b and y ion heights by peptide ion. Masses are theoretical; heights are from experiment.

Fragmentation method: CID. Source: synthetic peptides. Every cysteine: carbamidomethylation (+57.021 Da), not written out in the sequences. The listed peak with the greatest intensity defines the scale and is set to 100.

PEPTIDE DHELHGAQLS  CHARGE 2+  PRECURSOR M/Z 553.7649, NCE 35
219.134 / 3 y2
253.093 / 5 b2
345.154 / 2 b6++
347.193 / 3 y3
382.136 / 3 b3
444.702 / 92 b8++
475.251 / 4 y5
495.220 / 1 b4
496.251 / 13 y9++
501.244 / 100 b9++
612.310 / 1 y6
632.279 / 6 b5
689.300 / 2 b6
725.394 / 5 y7
760.337 / 7 b7
854.437 / 8 y8
888.396 / 19 b8

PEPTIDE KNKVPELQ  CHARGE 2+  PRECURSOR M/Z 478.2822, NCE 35
147.076 / 12 y1
243.145 / 7 b2
260.160 / 19 y2
371.240 / 6 b3
405.248 / 13 b7++
414.235 / 2 y7++
470.309 / 100 b4
486.256 / 46 y4
567.361 / 3 b5
585.324 / 9 y5
696.404 / 10 b6
713.419 / 7 y6
809.488 / 32 b7
827.462 / 36 y7

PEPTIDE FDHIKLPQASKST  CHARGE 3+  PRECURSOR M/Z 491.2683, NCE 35
207.098 / 10 y2
263.103 / 13 b2
321.174 / 3 b5++
335.193 / 3 y3
359.690 / 87 y7++
377.716 / 13 b6++
400.162 / 50 b3
416.232 / 17 y8++
422.225 / 27 y4
426.242 / 10 b7++
480.280 / 100 y9++
513.246 / 27 b4
525.790 / 17 b9++
536.822 / 77 y10++
569.306 / 13 b10++
605.351 / 67 y11++
621.320 / 33 y6
633.354 / 70 b11++
641.341 / 10 b5
662.865 / 23 y12++
676.870 / 73 b12++
718.373 / 23 y7
754.425 / 27 b6
831.457 / 7 y8

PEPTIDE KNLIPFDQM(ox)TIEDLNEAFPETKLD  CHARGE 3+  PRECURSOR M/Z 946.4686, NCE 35
356.229 / 1 b3
375.224 / 5 y3
469.313 / 24 b4
476.271 / 4 y4
552.281 / 2 b9++
602.805 / 5 b10++
605.314 / 1 y5
659.347 / 2 b11++
702.367 / 78 y6
713.434 / 1 b6
723.869 / 2 b12++
760.859 / 2 y13++
781.382 / 3 b13++
817.401 / 2 y14++
828.461 / 4 b7
837.924 / 6 b14++
849.435 / 32 y7
867.925 / 2 y15++
894.945 / 6 b15++
920.472 / 10 y8
959.467 / 5 b16++
994.985 / 25 b17++
1005.472 / 4 y17++
1049.515 / 3 y9
1062.986 / 3 y18++
1068.520 / 100 b18++
1103.555 / 2 b9
1117.046 / 2 b19++
1163.558 / 6 y10
1181.567 / 14 b20++
1185.046 / 64 y20++
1232.091 / 36 b21++
1241.588 / 2 y21++
1276.642 / 2 y11
1296.139 / 32 b22++
1298.130 / 8 y22++
1317.687 / 2 b11
1352.681 / 1 b23++
1391.669 / 2 y12
1520.712 / 5 y13

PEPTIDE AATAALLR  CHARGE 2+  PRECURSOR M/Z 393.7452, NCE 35
288.203 / 25 y2
322.708 / 100 y6++
401.287 / 50 y3
472.324 / 75 y4
499.287 / 25 b6
543.361 / 50 y5
644.409 / 100 y6

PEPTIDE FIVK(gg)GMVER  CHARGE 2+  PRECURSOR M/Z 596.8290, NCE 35
175.119 / 3 y1
261.160 / 22 b2
304.162 / 8 y2
360.228 / 7 b3
403.230 / 11 y3
417.219 / 9 y6++
466.753 / 100 y7++
523.295 / 6 y8++
534.270 / 7 y4
591.292 / 37 y5
602.366 / 9 b4
659.388 / 4 b5
790.428 / 6 b6
833.430 / 38 y6
889.496 / 7 b7
932.498 / 38 y7
1018.539 / 6 b8

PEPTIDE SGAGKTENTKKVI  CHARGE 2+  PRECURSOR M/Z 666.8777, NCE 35
359.265 / 2 y3
401.214 / 1 b5
423.701 / 1 b9++
487.749 / 2 b10++
551.796 / 38 b11++
559.332 / 2 y10++
588.408 / 9 y5
594.851 / 6 y11++
601.330 / 100 b12++
623.362 / 2 y12++
631.305 / 5 b7
702.451 / 6 y6
745.348 / 2 b8
831.493 / 2 y7
846.395 / 4 b9
932.541 / 5 y8
974.490 / 9 b10

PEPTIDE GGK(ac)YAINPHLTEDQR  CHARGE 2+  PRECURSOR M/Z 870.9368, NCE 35
285.156 / 10 b3
303.178 / 36 y2
418.204 / 4 y3
448.219 / 5 b4
449.723 / 2 y7++
498.249 / 1 y8++
519.256 / 21 b5
547.247 / 6 y4
555.270 / 2 y9++
611.812 / 2 y10++
632.340 / 19 b6
647.331 / 2 y11++
648.295 / 35 y5
728.863 / 23 y12++
746.383 / 9 b7
761.379 / 18 y6
813.915 / 3 y13++
842.426 / 3 y14++
843.436 / 5 b8
898.438 / 11 y7
980.495 / 11 b9
995.490 / 100 y8
1093.579 / 31 b10
1109.533 / 67 y9
1194.627 / 8 b11
1222.617 / 21 y10
1293.655 / 13 y11
1323.669 / 4 b12
1438.696 / 43 b13
1456.718 / 4 y12
1566.755 / 3 b14

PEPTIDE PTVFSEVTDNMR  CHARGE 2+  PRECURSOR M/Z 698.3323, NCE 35
199.108 / 3 b2
298.176 / 16 b3
306.159 / 6 y2
420.202 / 21 y3
432.698 / 2 y7++
445.245 / 13 b4
532.277 / 8 b5
535.229 / 36 y4
549.748 / 7 y9++
599.282 / 11 y10++
636.277 / 79 y5
661.319 / 25 b6
735.345 / 67 y6
760.388 / 29 b7
861.435 / 15 b8
864.388 / 45 y7
951.420 / 100 y8
976.462 / 23 b9
1090.505 / 4 b10
1098.488 / 92 y9
1197.557 / 44 y10
1221.546 / 6 b11
1298.604 / 10 y11

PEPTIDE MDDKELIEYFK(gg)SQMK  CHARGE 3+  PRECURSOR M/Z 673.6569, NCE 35
245.602 / 5 b4++
247.075 / 7 b2
278.153 / 14 y2
310.123 / 4 b5++
362.102 / 5 b3
368.195 / 11 y5++
406.212 / 11 y3
423.207 / 7 b7++
441.729 / 37 y6++
487.729 / 19 b8++
490.197 / 22 b4
493.244 / 94 y4
523.260 / 82 y7++
569.260 / 27 b9++
587.782 / 39 y8++
619.239 / 32 b5
642.794 / 35 b10++
644.324 / 30 y9++
700.866 / 54 y10++
732.323 / 53 b6
735.382 / 100 y5
763.863 / 42 b11++
765.387 / 13 y11++
807.379 / 12 b12++
829.435 / 14 y12++
845.407 / 57 b7
871.409 / 22 b13++
882.450 / 93 y6
886.948 / 32 y13++
936.929 / 31 b14++
944.461 / 55 y14++
974.450 / 55 b8
1045.514 / 36 y7
1137.513 / 34 b9
1174.556 / 15 y8
1284.582 / 11 b10

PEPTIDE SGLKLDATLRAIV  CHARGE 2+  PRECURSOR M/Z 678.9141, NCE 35
231.170 / 1 y2
258.145 / 1 b3
386.240 / 3 b4
450.263 / 1 b9++
458.309 / 5 y4
499.324 / 13 b5
528.314 / 11 b10++
550.345 / 19 y10++
563.833 / 39 b11++
571.393 / 7 y5
606.887 / 23 y11++
614.351 / 12 b6
620.375 / 100 b12++
635.398 / 8 y12++
672.440 / 4 y6
685.388 / 1 b7
743.477 / 15 y7
786.436 / 2 b8
858.504 / 35 y8
899.520 / 4 b9
971.588 / 34 y9
1055.621 / 2 b10
1099.683 / 2 y10
1126.658 / 4 b11